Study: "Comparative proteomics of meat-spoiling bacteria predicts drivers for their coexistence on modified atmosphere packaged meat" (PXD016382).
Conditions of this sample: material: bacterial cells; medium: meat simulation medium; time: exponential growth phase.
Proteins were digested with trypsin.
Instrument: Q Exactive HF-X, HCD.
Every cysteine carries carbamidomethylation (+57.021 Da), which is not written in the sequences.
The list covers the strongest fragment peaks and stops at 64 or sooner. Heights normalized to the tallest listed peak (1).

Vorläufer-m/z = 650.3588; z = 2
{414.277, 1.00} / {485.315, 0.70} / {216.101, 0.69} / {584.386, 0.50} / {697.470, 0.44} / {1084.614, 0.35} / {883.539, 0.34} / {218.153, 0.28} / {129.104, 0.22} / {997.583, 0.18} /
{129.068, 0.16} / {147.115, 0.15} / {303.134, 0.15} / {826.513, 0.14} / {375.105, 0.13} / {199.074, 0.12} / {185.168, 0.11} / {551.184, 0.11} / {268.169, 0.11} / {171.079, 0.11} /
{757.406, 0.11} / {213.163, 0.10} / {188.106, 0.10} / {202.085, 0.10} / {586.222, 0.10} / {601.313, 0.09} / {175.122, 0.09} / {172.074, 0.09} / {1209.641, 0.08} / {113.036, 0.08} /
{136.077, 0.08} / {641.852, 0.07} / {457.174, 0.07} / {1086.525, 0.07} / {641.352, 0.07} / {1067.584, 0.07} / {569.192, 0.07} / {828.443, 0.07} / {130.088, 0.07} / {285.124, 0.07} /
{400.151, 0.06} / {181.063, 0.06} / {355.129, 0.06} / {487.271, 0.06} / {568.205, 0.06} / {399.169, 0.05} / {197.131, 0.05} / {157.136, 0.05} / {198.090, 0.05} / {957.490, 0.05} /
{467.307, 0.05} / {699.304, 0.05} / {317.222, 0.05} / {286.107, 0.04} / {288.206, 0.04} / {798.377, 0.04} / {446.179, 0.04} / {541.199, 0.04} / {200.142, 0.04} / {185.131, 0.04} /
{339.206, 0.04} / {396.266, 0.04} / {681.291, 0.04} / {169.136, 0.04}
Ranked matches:
1. TNSNGEIVAPVAK - 50%
2. TNSNGELVAPVAK - 50%
I/L variants: identical fragment masses.
Fragment assignments (first sequence):
414.277	y4
485.315	y5
216.101	b2
584.386	y6
697.470	y7
1084.614	y11
883.539	y9
218.153	y2
129.104	y1-H2O
997.583	y10
147.115	y1
303.134	b3
826.513	y8
199.074	b2-NH3
185.168	internal IV-CO
268.169	internal VAP
213.163	internal IV
188.106	a2
202.085	internal NS
586.222	b6-NH3
172.074	internal NG
641.852	parent-H2O++ M+1
457.174	b5-NH3
641.352	parent-H2O++
1067.584	y11-NH3
130.088	y1-NH3
285.124	b3-H2O
400.151	b4-NH3
399.169	b4-H2O
197.131	internal PV
198.090	b2-H2O
699.304	b7-NH3
317.222	y3
286.107	b3-NH3
798.377	b8-NH3
200.142	y2-H2O
339.206	internal APVA
396.266	y4-H2O
169.136	internal PV-CO